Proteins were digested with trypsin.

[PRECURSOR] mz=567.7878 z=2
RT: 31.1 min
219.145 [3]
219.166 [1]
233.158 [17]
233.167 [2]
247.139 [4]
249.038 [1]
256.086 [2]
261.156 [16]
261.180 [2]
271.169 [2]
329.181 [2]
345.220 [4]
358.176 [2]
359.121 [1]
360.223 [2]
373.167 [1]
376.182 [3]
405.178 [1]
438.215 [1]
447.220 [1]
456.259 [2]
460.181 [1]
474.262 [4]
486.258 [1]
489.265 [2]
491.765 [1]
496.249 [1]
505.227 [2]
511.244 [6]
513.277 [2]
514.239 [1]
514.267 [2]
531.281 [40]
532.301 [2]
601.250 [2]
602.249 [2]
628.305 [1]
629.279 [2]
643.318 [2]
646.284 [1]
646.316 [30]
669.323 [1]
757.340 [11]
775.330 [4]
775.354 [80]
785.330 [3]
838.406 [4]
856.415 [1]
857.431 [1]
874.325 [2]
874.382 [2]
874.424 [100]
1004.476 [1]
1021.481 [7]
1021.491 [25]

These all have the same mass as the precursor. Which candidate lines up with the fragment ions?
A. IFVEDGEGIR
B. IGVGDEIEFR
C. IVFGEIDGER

A, namely IFVEDGEGIR. Matching b and y ions: 11 for A, 2 for B and 4 for C.

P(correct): 0.99
Peak labels:
- 345.22: y3
- 474.26: y4
- 531.28: y5
- 646.32: y6
- 775.35: y7
- 874.42: y8
- 1021.49: y9
- 511.24: y9(2+)
- 261.16: b2
- 360.22: b3
- 489.27: b4
- 271.17: y2-17
- 456.26: y4-18
- 513.28: y5-18
- 628.31: y6-18
- 629.28: y6-17
- 757.34: y7-18
- 856.42: y8-18
- 233.17: a2
- 219.15: int FV-28
- 247.14: int FV
- 376.18: int FVE